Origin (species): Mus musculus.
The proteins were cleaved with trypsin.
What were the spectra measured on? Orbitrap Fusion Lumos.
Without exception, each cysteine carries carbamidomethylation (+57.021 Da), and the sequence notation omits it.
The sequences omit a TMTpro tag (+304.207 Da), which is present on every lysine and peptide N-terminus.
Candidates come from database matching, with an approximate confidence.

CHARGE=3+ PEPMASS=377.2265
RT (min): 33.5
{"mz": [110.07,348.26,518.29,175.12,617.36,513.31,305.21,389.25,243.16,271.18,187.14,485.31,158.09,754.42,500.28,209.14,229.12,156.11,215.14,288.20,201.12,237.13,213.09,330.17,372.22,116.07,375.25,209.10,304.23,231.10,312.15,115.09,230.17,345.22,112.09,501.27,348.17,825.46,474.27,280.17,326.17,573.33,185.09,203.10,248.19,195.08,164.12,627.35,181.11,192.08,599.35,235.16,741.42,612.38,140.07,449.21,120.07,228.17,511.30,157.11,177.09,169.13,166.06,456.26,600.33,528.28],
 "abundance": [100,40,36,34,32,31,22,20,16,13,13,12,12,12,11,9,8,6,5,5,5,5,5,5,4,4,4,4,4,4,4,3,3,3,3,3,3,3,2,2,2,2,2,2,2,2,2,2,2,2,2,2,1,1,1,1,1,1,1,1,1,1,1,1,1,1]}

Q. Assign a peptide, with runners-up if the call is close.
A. AHVETLR
Confidence: 0.99

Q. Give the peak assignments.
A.
| m/z | ion |
|---|---|
| 175.12 | y1 |
| 288.20 | y2 |
| 389.25 | y3 |
| 518.29 | y4 |
| 617.36 | y5 |
| 754.42 | y6 |
| 513.31 | b2 |
| 612.38 | b3 |
| 741.42 | b4 |
| 157.11 | y1-H2O |
| 158.09 | y1-NH3 |
| 271.18 | y2-NH3 |
| 372.22 | y3-NH3 |
| 500.28 | y4-H2O |
| 501.27 | y4-NH3 |
| 599.35 | y5-H2O |
| 600.33 | y5-NH3 |
| 348.26 | a1 |
| 485.31 | a2 |
| 187.14 | int TL-CO |
| 201.12 | int VE-CO |
| 203.10 | int ET-CO |
| 209.14 | int HV-CO |
| 213.09 | int ET-H2O |
| 215.14 | int TL |
| 229.12 | int VE |
| 231.10 | int ET |
| 237.13 | int HV |
| 312.15 | int VET-H2O |
| 330.17 | int VET |
| 110.07 | H immonium |
| 112.09 | R-NH3 immonium |
| 305.21 | intact tag |

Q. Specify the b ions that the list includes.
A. b2, b3 and b4.

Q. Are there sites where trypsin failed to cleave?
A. No.

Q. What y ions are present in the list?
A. y1, y2, y3, y4, y5 and y6.